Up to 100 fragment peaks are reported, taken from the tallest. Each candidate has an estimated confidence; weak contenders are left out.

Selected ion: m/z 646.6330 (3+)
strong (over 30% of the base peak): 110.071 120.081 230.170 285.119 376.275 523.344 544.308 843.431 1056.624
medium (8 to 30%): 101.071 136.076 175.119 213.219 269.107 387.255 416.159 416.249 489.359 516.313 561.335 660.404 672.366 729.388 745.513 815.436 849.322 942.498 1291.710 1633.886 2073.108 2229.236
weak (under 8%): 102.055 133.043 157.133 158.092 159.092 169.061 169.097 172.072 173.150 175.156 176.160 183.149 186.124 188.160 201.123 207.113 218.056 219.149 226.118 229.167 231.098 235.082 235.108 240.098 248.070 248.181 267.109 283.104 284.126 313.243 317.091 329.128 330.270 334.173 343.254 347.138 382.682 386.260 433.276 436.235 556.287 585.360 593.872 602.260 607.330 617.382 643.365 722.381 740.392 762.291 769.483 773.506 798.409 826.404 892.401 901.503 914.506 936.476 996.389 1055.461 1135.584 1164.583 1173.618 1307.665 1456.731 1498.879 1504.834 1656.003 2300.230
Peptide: (tmt)-WQQGNVFSC(cam)SVMHE, near certain
PTMs: a TMT 6/10/11-plex tag on the N-terminus and carbamidomethylation on C9; Elemental formula: C81[13C]4H125N22[15N]O25S2; Calculated mass: 1936.8763 Da; Mass error: +0.5 ppm; Share of listed intensity explained: 50%; Cleavages seen: 11 of 13; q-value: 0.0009; Neutral mass: 1936.877 Da; Termini: one end was not made by the enzyme
Peak labels:
- 230.170: whole tag
- 110.071: immonium H
- 120.081: immonium F
- 285.119: y2+
- 843.431: b5+
- 544.308: b2+
- 416.249: b1+
- 416.159: y3+
- 729.388: b4+
- 942.498: b6+
- 672.366: b3+
- 849.322: y7+
- 516.313: a2+
- 815.436: a5+
- 101.071: immonium Q
- 102.055: immonium E
- 602.260: y5+
- 914.506: a6+
- 996.389: y8+
- 334.173: int(VFS)
- 267.109: y2-H2O+
- 133.043: immonium C(cam)
- 159.092: immonium W
- 762.291: y6+
- 826.404: b5-NH3+
- 329.128: int(C(cam)SV-H2O)
- 347.138: int(C(cam)SV)

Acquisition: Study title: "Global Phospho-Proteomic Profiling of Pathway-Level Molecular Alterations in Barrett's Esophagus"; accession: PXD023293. Species of origin: Homo sapiens. The digesting enzyme was trypsin. The experiment used Q Exactive HF-X as its mass spectrometer. Fragment peaks have been charge-reduced to 1+ wherever their charge could be determined.